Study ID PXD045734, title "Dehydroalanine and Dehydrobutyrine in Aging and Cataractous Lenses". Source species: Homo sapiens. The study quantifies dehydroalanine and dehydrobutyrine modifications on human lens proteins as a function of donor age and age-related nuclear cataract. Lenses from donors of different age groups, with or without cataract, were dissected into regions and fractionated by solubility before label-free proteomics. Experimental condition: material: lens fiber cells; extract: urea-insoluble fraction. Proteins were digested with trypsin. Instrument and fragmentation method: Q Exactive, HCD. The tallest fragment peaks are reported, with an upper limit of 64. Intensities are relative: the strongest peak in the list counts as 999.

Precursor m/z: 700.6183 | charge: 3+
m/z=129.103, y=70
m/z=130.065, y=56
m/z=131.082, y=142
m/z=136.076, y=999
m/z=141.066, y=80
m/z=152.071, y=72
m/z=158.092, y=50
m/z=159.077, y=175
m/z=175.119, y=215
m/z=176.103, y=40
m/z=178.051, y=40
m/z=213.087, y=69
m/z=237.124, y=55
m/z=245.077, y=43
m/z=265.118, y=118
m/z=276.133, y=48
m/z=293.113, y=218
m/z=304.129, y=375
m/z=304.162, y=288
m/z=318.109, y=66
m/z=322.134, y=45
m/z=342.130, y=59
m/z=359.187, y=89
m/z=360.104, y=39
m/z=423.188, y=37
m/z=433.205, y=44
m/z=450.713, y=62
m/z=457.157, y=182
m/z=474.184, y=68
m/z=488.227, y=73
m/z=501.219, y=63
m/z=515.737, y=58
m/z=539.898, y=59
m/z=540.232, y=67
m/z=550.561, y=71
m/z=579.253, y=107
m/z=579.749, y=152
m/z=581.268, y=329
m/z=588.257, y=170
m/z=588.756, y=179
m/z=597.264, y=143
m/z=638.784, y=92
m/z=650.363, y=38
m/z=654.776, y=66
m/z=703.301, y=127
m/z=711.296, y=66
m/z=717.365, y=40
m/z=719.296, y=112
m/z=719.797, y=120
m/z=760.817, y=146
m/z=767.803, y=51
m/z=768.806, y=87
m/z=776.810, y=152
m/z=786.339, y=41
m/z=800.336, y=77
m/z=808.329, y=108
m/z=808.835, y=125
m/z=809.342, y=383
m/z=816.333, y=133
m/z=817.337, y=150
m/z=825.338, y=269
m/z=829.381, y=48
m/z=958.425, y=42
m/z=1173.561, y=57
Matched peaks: 175.12: y1+ +R; 304.16: y2+ +E; 433.21: y3+ +E; 717.37: y5+ +QR; 359.19: y5++; 488.23: y7++ +EE; 597.26: y8++ +W(diox); 654.78: y9++ +D; 719.30: y10++ +E; 776.81: y11++ +D; 825.34: y12++ +P; 159.08: b2+ +GT; 158.09: y1-NH3+; 829.38: y6-NH3+; 958.43: y7-NH3+; 588.26: y8-H2O++; 588.76: y8-NH3++; 767.80: y11-H2O++; 816.33: y12-H2O++; 141.07: b2-H2O+; 304.13: b3-H2O+; 131.08: a2+; 213.09: internal PD; 237.12: internal TY-CO; 245.08: internal DE; 265.12: internal TY; 293.11: internal YE; 342.13: internal EPD; 360.10: internal DED; 457.16: internal PDED; 136.08: imm Y; 719.80: y10++ 13C
Peptide: GTYEPDEDW(diox)EEQREER
Confidence: leaning, 75%
Also possible: none of these - doubtful, 25%
Measured neutral mass: 2098.833 Da